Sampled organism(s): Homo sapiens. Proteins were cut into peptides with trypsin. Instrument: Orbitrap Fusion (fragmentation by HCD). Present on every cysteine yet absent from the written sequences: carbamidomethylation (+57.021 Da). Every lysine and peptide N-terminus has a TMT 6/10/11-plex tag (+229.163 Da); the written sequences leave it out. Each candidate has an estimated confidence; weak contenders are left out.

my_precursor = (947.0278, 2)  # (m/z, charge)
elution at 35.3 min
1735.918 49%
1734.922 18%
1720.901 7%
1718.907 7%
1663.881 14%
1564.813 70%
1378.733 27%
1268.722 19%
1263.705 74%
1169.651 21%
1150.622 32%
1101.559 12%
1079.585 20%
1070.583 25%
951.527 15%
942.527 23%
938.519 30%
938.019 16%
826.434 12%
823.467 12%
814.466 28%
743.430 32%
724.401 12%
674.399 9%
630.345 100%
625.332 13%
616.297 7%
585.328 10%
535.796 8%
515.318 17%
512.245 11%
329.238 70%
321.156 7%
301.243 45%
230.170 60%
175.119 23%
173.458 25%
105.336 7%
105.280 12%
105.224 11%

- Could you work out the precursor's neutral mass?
  Evaluating 2 × (m/z − 1.00728) gives 1892.041 Da.

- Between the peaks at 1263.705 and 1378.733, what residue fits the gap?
  Measured gap 115.028 versus residue mass 115.027: a match to aspartate (D).

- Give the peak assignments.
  [(175.119, "y1"), (512.245, "y4"), (625.332, "y5"), (724.401, "y6"), (823.467, "y7"), (951.527, "y8"), (1079.585, "y9"), (1150.622, "y10"), (1263.705, "y11"), (1378.733, "y12"), (1564.813, "y13"), (329.238, "b1"), (515.318, "b2"), (630.345, "b3"), (743.430, "b4"), (814.466, "b5"), (942.527, "b6"), (1070.583, "b7"), (1169.651, "b8"), (1268.722, "b9"), (321.156, "y2-NH3"), (301.243, "a1"), (938.019, "p-H2O++"), (938.519, "p-NH3++"), (230.170, "whole tag")]

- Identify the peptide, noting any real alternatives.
  VWDLAQQVVLSSYR
Conf.: 0.99
Probably mixed in: CPEPIFQPGLLGQAEQGLPALAFR, charge 3, m/z 946.85; its peaks: b3 616.297, y6 674.399, b5 826.434, b7 1101.559